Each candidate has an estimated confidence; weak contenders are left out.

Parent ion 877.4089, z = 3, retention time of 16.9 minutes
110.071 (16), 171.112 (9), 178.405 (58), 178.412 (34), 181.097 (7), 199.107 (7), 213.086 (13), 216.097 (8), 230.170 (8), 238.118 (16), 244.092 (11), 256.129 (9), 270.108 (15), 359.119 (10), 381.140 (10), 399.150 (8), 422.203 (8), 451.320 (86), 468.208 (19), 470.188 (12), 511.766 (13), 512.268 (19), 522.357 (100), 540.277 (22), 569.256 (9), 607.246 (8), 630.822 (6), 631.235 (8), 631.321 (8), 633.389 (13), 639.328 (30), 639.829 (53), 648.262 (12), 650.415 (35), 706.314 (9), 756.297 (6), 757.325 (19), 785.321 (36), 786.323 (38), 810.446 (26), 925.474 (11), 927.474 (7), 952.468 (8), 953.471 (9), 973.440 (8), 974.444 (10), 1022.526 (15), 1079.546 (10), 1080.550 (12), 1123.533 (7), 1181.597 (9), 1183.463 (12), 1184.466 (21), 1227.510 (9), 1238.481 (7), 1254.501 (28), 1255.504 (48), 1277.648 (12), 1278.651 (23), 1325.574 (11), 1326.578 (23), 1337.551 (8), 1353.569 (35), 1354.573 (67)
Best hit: NEDFAAHPGEDAVPTGPDC[+57.0215]QAK[+304.2071] - near certain, 99%
Molecular formula: C105[13C]7H169N29[15N]2O40S | Protein's organism: Homo sapiens
Ion assignments: 522.36 = y2, 451.32 = y1, 785.32 = b7, 1353.57 = b13, 650.42 = y3, 639.33 = y9^2, 1254.50 = b12, 810.45 = y4, 540.28 = y7^2, 757.33 = a7, 468.21 = int PTGPD, 110.07 = imm H, 238.12 = int PTG-H2O, 1022.53 = y6, 270.11 = int GPD, 633.39 = y3-NH3, 511.77 = y6^2, 213.09 = int PD, 1080.55 = y7+i, 1183.46 = b11, 648.26 = b6, 470.19 = int PGEDA, 1277.65 = y9, 244.09 = b2, 1325.57 = a13, 925.47 = y5, 359.12 = b3, 1079.55 = y7, 171.11 = int AV, 256.13 = int PTG, 569.26 = int PGEDAV, 216.10 = a2, 399.15 = int PGED, 631.24 = b6-NH3, 199.11 = int PT, 181.10 = int PT-H2O

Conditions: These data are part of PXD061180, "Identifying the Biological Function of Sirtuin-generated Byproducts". The sample is from Homo sapiens. Recorded for this sample: strain: HCT116; material: cell lysate; extract: soluble fraction after 48-58 °C heat gradient; multiplexed treatments: water control, O-acetyl-ADP-ribose, ADP-ribose, nicotinamide, NAD, AMP (1 mM each). Digestion was done with trypsin. Instrument: Orbitrap Fusion Lumos (fragmentation by HCD).